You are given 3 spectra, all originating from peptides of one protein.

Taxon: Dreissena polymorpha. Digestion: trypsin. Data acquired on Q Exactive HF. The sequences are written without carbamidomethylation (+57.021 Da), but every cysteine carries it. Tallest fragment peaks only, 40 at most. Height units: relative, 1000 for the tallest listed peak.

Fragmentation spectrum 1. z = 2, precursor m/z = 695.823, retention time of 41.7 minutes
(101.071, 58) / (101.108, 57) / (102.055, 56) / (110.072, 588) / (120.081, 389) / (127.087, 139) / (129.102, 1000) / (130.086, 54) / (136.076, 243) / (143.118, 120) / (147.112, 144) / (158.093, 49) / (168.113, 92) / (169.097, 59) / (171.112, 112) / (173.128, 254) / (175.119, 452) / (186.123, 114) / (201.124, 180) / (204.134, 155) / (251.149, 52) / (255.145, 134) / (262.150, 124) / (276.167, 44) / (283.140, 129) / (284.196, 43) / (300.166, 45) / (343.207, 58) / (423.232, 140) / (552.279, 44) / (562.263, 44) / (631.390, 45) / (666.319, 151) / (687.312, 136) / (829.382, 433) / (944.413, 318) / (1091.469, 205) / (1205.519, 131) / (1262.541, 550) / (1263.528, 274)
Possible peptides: {"KGNFDYNEFTR": "confident"}
Matched peaks: 1262.541: y10; 175.119: y1; 829.382: y6; 120.081: F immonium; 944.413: y7; 136.076: Y immonium; 1091.469: y8; 666.319: y5; 423.232: y3; 687.312: precursor-NH3++; 1205.519: y9; 283.140: b3-NH3; 186.123: b2; 168.113: b2-H2O; 169.097: b2-NH3; 101.108: a1; 102.055: E immonium; 158.093: y1-NH3; 300.166: b3; 552.279: y4; 562.263: b5; 276.167: y2

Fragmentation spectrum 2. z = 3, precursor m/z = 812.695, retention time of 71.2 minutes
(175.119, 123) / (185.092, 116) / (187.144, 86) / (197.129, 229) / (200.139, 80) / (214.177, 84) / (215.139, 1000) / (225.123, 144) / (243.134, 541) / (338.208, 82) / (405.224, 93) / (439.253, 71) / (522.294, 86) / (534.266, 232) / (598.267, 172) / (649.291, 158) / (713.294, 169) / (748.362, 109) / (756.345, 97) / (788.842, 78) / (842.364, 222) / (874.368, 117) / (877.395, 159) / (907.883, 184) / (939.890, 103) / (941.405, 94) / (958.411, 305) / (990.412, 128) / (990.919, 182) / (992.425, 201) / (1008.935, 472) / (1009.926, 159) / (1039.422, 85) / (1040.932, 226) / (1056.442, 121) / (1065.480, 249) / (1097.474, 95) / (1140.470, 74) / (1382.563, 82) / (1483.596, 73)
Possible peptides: {"ELLTTMGDRFTDDEVDEM(+15.99)FR": "confident"}
Matched peaks: 215.139: a2; 243.134: b2; 1008.935: y17-CH4SO++; 958.411: y16-CH4SO++; 1065.480: y18-CH4SO++; 534.266: y4-CH4SO; 1040.932: y17++; 842.364: y14-CH4SO++; 907.883: y15-CH4SO++; 990.919: y16++ isotope; 598.267: y4; 713.294: y5; 649.291: y5-CH4SO; 225.123: b2-H2O; 990.412: y16++; 175.119: y1; 1056.442: y8; 874.368: y14++; 748.362: y6-CH4SO; 939.890: y15++; 1097.474: y18++; 941.405: y7; 405.224: y3-CH4SO; 338.208: b3-H2O; 439.253: b4-H2O

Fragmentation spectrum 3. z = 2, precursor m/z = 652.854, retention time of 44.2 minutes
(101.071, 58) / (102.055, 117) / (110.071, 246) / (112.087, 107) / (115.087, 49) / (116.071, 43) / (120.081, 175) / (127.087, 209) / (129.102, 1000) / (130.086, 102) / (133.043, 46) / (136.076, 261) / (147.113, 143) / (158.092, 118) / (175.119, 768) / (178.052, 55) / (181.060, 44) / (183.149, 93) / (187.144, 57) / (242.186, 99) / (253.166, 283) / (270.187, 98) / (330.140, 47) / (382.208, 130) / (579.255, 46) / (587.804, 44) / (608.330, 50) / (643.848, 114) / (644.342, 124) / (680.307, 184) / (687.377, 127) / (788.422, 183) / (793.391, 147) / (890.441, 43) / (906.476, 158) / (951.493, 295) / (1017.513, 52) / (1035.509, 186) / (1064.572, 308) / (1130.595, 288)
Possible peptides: {"LRELLTTMGDR": "confident"}
Matched peaks: 175.119: y1; 1130.595: b10; 253.166: b2-NH3; 1035.509: y9; 680.307: y6; 906.476: y8; 793.391: y7; 382.208: b3-NH3; 644.342: precursor-NH3++; 158.092: y1-NH3; 102.055: E immonium; 643.848: precursor-H2O++; 112.087: R-NH3 immonium; 270.187: b2; 1017.513: y9-H2O; 330.140: y3-NH3; 579.255: y5; 587.804: y10-NH3++
Probable co-eluting peptide: LKLYTGAAEAIR (2+), giving 242.186: b2; 687.377: y7; 788.422: y8; 951.493: y9; 1064.572: y10

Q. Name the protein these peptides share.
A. EF-hand domain-containing protein (DPMN_084397, A0A9D3YE82).

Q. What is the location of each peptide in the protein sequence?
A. LRELLTTMGDR (124-134), ELLTTMGDRFTDDEVDEMFR (126-145), KGNFDYNEFTR (151-161).

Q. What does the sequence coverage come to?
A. 33 out of 172 residues (19%).